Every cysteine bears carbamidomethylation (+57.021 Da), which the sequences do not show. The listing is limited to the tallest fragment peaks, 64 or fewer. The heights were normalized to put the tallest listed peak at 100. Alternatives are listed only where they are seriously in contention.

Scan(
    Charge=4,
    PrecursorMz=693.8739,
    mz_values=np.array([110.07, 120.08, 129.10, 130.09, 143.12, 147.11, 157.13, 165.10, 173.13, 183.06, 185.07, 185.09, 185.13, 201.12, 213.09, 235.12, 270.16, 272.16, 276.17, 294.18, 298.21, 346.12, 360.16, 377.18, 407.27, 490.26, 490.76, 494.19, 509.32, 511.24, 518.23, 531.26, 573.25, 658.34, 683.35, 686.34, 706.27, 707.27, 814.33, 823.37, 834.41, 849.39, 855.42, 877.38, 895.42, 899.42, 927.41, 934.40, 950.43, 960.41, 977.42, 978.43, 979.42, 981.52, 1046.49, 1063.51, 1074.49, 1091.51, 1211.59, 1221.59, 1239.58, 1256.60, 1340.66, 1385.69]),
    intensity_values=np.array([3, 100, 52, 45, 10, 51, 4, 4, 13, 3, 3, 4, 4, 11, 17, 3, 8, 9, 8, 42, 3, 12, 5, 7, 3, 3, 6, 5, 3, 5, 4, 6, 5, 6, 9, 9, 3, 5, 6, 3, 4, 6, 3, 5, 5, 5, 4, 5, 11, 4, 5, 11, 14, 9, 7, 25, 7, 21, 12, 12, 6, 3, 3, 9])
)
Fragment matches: 147.11 -> y1+ +K; 683.35 -> y6+; 201.12 -> b2+ +SL; 272.16 -> b3+ +A; 129.10 -> y1-H2O+; 130.09 -> y1-NH3+; 173.13 -> a2+; 298.21 -> int LAL; 360.16 -> int FPD; 110.07 -> imm H; 120.08 -> imm F
Candidate peptides:
1. SLALLAFPDPHASPFADLLLPSHSQK: 0.60

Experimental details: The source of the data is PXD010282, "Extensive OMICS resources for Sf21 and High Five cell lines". Species listed for the study: Spodoptera frugiperda and Trichoplusia ni. Experimental condition: strain: Sf21; material: cells; extract: tryptic peptides, high pH reversed-phase prefractionated; method: MaxQuant Andromeda peak list, HCD FTMS. The proteins had been digested by trypsin. Fragment peaks have been charge-reduced to 1+ wherever their charge could be determined.